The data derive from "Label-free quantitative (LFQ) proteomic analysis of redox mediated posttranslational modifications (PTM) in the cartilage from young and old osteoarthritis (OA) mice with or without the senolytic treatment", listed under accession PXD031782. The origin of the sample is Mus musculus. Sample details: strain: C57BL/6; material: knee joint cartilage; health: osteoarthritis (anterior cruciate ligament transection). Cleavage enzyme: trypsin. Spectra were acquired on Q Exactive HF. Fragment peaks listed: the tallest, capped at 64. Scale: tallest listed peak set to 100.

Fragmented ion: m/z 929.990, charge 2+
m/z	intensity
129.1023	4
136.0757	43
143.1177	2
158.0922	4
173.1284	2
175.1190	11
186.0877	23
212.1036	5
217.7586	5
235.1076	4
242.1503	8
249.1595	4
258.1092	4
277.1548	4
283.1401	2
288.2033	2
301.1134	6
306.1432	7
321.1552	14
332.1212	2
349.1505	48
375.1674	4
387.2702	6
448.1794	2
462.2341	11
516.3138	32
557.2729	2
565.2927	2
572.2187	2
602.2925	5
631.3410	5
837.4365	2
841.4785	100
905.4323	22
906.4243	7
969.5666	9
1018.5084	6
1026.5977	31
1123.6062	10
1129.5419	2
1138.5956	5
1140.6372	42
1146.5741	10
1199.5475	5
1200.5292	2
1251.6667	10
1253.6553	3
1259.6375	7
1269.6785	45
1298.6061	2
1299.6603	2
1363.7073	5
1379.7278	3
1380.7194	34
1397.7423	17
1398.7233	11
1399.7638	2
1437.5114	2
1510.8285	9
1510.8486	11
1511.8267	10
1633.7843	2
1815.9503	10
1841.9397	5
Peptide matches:
#1 [Carbamyl]-AAYLQENGKPLDEVLR: 80%
Precursor neutral mass: 1857.965 Da
Explained peaks: y1 at 175.12; y2 at 288.20; y3 at 387.27; y4 at 516.31; y5 at 631.34; y7 at 841.48; y8 at 969.57; y9 at 1026.60; y10 at 1140.64; y11 at 1269.68; y12 at 1397.74; y13 at 1510.83; b2 at 186.09; b3 at 349.15; b4 at 462.23; y10-NH3 at 1123.61; y11-H2O at 1251.67; y12-H2O at 1379.73; y12-NH3 at 1380.72; a2 at 158.09; a3 at 321.16; internal AY at 235.11; internal LQ at 242.15; internal YL-CO at 249.16; internal QE at 258.11; internal YL at 277.15; internal ENG at 301.11; imm(Y) at 136.08; y13 iso1 at 1511.83